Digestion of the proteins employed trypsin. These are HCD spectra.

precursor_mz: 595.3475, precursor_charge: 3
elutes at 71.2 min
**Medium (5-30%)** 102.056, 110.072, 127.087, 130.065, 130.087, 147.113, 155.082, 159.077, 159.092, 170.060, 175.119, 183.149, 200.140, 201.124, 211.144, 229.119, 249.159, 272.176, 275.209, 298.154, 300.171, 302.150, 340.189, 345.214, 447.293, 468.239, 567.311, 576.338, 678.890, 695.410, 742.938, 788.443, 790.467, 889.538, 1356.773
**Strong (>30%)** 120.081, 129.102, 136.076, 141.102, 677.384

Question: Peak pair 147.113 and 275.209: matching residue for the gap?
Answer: Subtraction gives 128.096, which matches the residue mass of lysine (K) (128.095).

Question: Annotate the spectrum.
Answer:
* 147.113 = y1 +K
* 275.209 = y2 +K
* 447.293 = y4 +TA
* 576.338 = y5 +E
* 677.384 = y6 +T
* 790.467 = y7 +I
* 889.538 = y8 +V
* 1356.773 = y12
* 678.890 = y12^2
* 742.938 = y13^2 +K
* 300.171 = b2 +IW
* 129.102 = y1-18
* 130.087 = y1-17
* 272.176 = a2
* 340.189 = int. PLE
* 567.311 = int. PLEQV
* 102.056 = E immonium
* 159.092 = W immonium

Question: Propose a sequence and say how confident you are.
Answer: IWKPLEQVITETAKK (confidence 0.99)